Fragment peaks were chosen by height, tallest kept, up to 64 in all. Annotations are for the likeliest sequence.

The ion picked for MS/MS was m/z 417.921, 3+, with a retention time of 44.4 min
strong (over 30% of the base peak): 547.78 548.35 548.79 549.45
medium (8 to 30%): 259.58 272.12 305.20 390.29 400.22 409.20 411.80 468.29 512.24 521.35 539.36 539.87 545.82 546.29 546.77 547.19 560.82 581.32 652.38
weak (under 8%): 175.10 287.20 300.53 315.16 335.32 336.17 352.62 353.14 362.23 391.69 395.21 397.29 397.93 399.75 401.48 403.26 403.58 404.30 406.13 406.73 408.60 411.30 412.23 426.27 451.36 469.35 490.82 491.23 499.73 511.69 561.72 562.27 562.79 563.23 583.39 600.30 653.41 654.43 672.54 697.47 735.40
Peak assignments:
- y1, 175.10
- y2, 272.12
- b1, 468.29
- b1 13C, 469.35
- y4-NH3, 512.24
- b7²⁺, 539.36
- b2, 581.32
- y5, 600.30
- b3, 652.38
Proposed peptides: {"[TMTpro]-YIAATRPR": "very strong"}
Elemental formula: C50[13C]7H95N15[15N]2O14
Monoisotopic mass: 1250.7420 Da
Explained intensity: 12%
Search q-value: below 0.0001
From protein: Spermidine synthase (KY5_2952c, A0A291Q846)
Protein positions: 92-99
Species: Streptomyces formicae
Measured neutral mass: 1250.741 Da

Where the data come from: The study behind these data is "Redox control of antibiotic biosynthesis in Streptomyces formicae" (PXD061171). Origin (species): Streptomyces formicae. The sample: material: whole-cell biomass; medium: SFM agar; time: 5 days growth. The digestion used trypsin. For these measurements the instrument was Orbitrap Eclipse and fragmentation was done by CID. Fragments were measured at unit resolution, so match them within 0.5 m/z.